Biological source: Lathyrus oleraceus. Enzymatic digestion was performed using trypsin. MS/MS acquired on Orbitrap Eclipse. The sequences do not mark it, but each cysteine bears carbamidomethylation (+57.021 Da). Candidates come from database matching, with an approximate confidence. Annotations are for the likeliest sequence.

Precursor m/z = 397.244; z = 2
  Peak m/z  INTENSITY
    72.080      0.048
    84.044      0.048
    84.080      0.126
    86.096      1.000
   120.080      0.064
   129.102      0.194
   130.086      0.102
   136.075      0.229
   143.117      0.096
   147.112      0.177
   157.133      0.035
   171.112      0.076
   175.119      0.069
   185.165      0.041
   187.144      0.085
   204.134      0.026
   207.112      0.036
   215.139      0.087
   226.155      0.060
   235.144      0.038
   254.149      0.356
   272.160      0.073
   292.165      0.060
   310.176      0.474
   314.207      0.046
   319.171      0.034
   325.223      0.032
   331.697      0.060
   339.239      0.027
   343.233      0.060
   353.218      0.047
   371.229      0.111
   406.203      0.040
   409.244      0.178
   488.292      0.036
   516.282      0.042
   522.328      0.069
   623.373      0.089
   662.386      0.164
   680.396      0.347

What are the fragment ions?
ion	m/z
Imm-V	72.08
Imm-K-17	84.08
Imm-L/I	86.10
y1-18	129.10
y1-17	130.09
Imm-Y	136.08
a2	143.12
y1	147.11
b2	171.11
internal-TL-28	187.14
internal-TL	215.14
b3-18	254.15
b3	272.16
y2-18	292.17
y2	310.18
internal-TLV	314.21
y6-18^2	331.70
internal-GTLV	371.23
y3	409.24
y4	522.33
y5	623.37
y6-18	662.39
y6	680.40

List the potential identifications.
LGTLVYK
Match confidence: secure, 99%

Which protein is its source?
Cis-prenyltransferase (KIW84_033875, A0A9D4XXT6, Pisum sativum), residues 143 to 149.

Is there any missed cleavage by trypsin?
The peptide contains none.